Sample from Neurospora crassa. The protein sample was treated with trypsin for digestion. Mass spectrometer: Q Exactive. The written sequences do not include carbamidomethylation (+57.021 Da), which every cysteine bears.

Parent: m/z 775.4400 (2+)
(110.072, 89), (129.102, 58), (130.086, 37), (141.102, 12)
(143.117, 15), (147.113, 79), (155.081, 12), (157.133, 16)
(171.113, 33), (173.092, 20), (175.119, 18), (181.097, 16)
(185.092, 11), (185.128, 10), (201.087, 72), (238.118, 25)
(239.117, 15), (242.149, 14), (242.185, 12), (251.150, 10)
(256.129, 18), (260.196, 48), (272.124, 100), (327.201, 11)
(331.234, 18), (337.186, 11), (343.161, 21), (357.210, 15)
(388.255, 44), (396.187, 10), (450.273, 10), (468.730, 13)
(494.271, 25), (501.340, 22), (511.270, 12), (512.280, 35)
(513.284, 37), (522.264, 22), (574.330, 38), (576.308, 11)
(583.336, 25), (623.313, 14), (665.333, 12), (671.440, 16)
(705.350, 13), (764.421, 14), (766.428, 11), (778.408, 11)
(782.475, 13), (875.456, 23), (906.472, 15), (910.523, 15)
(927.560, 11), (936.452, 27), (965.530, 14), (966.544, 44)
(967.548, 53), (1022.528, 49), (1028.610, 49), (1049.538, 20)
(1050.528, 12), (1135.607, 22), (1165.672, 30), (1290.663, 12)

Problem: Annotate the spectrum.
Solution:
m/z 110.072: immonium H
m/z 129.102: y1-H2O
m/z 130.086: y1-NH3
m/z 143.117: internal-GL-CO
m/z 147.113: y1
m/z 157.133: internal-AI-CO
m/z 171.113: internal-GL
m/z 173.092: a2
m/z 185.128: internal-AI
m/z 201.087: b2
m/z 242.149: internal-LGA
m/z 242.185: y2-H2O
m/z 251.150: internal-IH
m/z 260.196: y2
m/z 272.124: b3
m/z 331.234: y3
m/z 388.255: y4
m/z 468.730: b9++
m/z 494.271: a5
m/z 501.340: y5
m/z 522.264: b5
m/z 574.330: y11-H2O++
m/z 583.336: y11++
m/z 623.313: b6
m/z 671.440: y7
m/z 766.428: precursor-H2O++
m/z 782.475: y8-NH3
m/z 927.560: y9
m/z 936.452: b9
m/z 1028.610: y10
m/z 1049.538: b10
m/z 1165.672: y11

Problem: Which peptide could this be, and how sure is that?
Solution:
1) AEAIHTQQGLLGALK - firm, 99%

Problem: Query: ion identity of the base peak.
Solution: m/z 272.124 corresponds to b3, i.e. the first 3 residues (AEA), charge 1+.

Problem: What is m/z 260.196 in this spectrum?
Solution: m/z 260.196 is y2: the last 2 residues (LK), charge 1+.